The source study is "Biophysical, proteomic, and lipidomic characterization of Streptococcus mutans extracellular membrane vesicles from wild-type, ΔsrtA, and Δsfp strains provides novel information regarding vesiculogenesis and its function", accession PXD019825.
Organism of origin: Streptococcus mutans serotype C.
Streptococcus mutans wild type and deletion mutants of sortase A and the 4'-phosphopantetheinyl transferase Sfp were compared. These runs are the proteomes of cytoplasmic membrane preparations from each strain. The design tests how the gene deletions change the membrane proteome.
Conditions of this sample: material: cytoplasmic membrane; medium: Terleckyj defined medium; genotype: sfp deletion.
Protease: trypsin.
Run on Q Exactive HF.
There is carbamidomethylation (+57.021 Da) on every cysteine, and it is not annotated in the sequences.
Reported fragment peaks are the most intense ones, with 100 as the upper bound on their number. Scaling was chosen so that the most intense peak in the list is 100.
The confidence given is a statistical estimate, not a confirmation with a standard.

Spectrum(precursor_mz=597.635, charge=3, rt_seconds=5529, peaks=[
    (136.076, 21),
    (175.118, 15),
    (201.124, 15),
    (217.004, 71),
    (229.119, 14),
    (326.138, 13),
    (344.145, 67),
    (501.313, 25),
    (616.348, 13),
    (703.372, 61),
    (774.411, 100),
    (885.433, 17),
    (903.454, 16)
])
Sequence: IDDLVANFEASDNIVR
Conf.: high
Molecular formula: C77H123N21O28
Explained intensity: 79%
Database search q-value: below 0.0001
Order taken from the database: I1-D2, L4-F8, N13-V15
What each peak is: y1 at 175.118, a2 at 201.124, b2 at 229.119, b3-H2O at 326.138, b3 at 344.145, y4 at 501.313, y5 at 616.348, y6 at 703.372, y7 at 774.411, y8-H2O at 885.433, y8 at 903.454